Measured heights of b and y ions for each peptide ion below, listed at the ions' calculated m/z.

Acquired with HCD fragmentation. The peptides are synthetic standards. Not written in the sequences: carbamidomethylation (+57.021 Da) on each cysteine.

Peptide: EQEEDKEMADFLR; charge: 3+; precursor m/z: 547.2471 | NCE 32
BEGIN PEAKS
1124.541(3) = y9,
1009.514(3) = y8,
888.358(2) = b7,
881.419(32) = y7,
752.376(51) = y6,
691.816(23) = y11++,
627.295(11) = y10++,
621.336(100) = y5,
562.774(17) = y9++,
550.298(88) = y4,
505.260(15) = y8++,
435.271(73) = y3,
387.151(1) = b3,
376.692(1) = y6++,
311.171(1) = y5++,
288.203(20) = y2,
275.653(1) = y4++,
258.108(9) = b2,
218.139(2) = y3++,
175.119(30) = y1
END PEAKS

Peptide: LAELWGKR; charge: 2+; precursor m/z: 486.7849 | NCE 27
BEGIN PEAKS
859.478(33) = y7,
788.441(83) = y6,
670.356(1) = b6,
659.399(56) = y5,
613.334(5) = b5,
546.315(98) = y4,
430.243(100) = y7++,
427.255(16) = b4,
394.724(72) = y6++,
360.235(50) = y3,
330.203(12) = y5++,
314.171(71) = b3,
303.214(4) = y2,
273.661(3) = y4++,
185.128(91) = b2,
175.119(18) = y1
END PEAKS

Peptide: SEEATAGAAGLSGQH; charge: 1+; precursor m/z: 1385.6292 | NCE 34
BEGIN PEAKS
969.475(20) = y11,
868.427(31) = y10,
845.364(17) = b10,
797.390(50) = y9,
740.369(16) = y8,
717.305(23) = b8,
669.331(64) = y7,
646.268(12) = b7,
598.294(93) = y6,
541.273(31) = y5,
428.189(100) = y4,
417.162(16) = b4,
346.124(15) = b3,
341.157(40) = y3,
284.135(13) = y2,
217.082(13) = b2,
156.077(93) = y1
END PEAKS

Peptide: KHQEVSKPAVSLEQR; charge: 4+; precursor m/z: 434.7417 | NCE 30
BEGIN PEAKS
899.495(7) = y8,
837.458(3) = b7,
802.442(1) = y7,
731.405(3) = y6,
709.363(6) = b6,
652.870(3) = b12++,
632.336(54) = y5,
622.331(10) = b5,
607.349(1) = y11++,
596.328(19) = b11++,
557.814(3) = y10++,
552.812(12) = b10++,
545.304(39) = y4,
536.622(2) = y14+++,
523.262(7) = b4,
503.277(13) = b9++,
450.251(5) = y8++,
432.220(100) = y3,
419.233(1) = b7++,
397.888(4) = b11+++,
394.220(4) = b3,
368.877(1) = b10+++,
366.206(2) = y6++,
335.854(3) = b9+++,
316.672(4) = y5++,
312.175(3) = b8+++,
311.669(5) = b5++,
303.178(48) = y2,
273.156(10) = y4++,
266.161(7) = b2,
262.135(5) = b4++,
175.119(9) = y1
END PEAKS

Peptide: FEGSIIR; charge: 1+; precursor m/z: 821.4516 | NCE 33
BEGIN PEAKS
647.340(4) = b6,
545.341(100) = y5,
534.256(13) = b5,
421.172(33) = b4,
401.287(3) = y3,
334.140(13) = b3,
288.203(11) = y2,
277.118(15) = b2,
175.119(71) = y1
END PEAKS

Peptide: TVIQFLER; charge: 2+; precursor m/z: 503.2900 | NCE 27
BEGIN PEAKS
904.525(2) = y7,
805.457(100) = y6,
692.373(47) = y5,
564.314(40) = y4,
417.246(8) = y3,
403.232(12) = y6++,
346.690(3) = y5++,
314.207(6) = b3,
304.162(4) = y2,
201.123(45) = b2,
175.119(4) = y1
END PEAKS

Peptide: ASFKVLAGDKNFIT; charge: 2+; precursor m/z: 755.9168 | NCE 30
BEGIN PEAKS
1278.684(15) = b12,
1131.616(6) = b11,
1077.594(21) = y10,
1017.573(12) = b10,
978.525(35) = y9,
889.478(19) = b9,
865.441(31) = y8,
794.404(25) = y7,
774.451(4) = b8,
717.429(50) = b7,
696.388(29) = b13++,
646.392(60) = b6,
639.846(62) = b12++,
622.356(10) = y5,
603.348(10) = y11++,
566.311(27) = b11++,
533.308(100) = b5,
434.240(40) = b4,
306.145(8) = b3,
159.076(15) = b2,
120.066(15) = y1
END PEAKS

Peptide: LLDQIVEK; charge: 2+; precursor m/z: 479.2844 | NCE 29
BEGIN PEAKS
844.477(37) = y7,
731.393(100) = y6,
616.366(11) = y5,
488.308(6) = y4,
470.261(4) = b4,
422.742(2) = y7++,
375.224(13) = y3,
342.202(4) = b3,
276.155(8) = y2,
227.175(18) = b2,
147.113(5) = y1
END PEAKS

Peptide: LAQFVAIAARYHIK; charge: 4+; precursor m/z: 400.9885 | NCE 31
BEGIN PEAKS
1042.616(3) = y9,
971.578(4) = y8,
858.494(25) = y7,
787.457(8) = y6,
644.880(7) = y11++,
630.361(2) = b6,
571.346(13) = y10++,
559.324(6) = b5,
521.811(100) = y9++,
486.293(48) = y8++,
460.255(32) = b4,
430.256(27) = y11+++,
429.751(55) = y7++,
394.232(7) = y6++,
324.531(2) = y8+++,
313.187(71) = b3,
260.197(19) = y2,
185.128(26) = b2,
147.113(34) = y1
END PEAKS

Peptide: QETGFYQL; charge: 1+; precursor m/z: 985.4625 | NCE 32
BEGIN PEAKS
854.368(30) = b7,
728.361(13) = y6,
726.309(33) = b6,
563.246(60) = b5,
423.224(43) = y3,
416.178(53) = b4,
359.156(37) = b3,
260.160(80) = y2,
258.108(100) = b2
END PEAKS